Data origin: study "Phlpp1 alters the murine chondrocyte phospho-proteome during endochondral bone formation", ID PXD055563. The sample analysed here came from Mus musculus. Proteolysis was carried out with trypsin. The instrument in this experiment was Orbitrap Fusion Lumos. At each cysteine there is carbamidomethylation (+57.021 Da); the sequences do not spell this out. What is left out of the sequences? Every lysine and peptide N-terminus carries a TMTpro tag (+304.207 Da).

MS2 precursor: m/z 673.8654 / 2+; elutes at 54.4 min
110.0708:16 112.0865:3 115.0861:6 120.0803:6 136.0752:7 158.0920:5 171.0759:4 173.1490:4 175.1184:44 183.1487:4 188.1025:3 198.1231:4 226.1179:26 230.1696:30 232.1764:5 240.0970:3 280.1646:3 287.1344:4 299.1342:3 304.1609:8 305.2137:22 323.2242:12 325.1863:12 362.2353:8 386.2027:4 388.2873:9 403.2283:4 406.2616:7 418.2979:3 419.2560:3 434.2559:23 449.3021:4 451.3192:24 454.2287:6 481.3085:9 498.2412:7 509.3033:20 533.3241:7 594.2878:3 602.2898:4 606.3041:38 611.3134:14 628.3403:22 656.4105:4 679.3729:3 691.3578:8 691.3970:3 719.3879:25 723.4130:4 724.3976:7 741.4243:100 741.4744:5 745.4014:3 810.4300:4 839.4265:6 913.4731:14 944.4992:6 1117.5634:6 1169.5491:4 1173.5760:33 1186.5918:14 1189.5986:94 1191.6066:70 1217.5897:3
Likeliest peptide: EGDLPQVER (very high)
Calculated mass: 1345.7162 Da
Error: +0.0 ppm
Bonds covered: 6 of 8
Species: Mus musculus
Residues the ladder does not order: G2-D3, P5-Q6
Labelled peaks: 112.0865 [immonium R-17] | 158.0920 [y1-17] | 175.1184 [y1] | 287.1344 [y2-17] | 304.1609 [y2] | 305.2137 [cleaved tag] | 325.1863 [int. PQV] | 386.2027 [y3-17] | 403.2283 [y3] | 406.2616 [a1] | 434.2559 [b1] | 454.2287 [int. DLPQ] | 606.3041 [b3] | 611.3134 [y5-17] | 628.3403 [y5] | 691.3970 [a4] | 719.3879 [b4] | 723.4130 [y6-18] | 724.3976 [y6-17] | 741.4243 [y6] | 839.4265 [y7-17] | 913.4731 [y8] | 944.4992 [b6]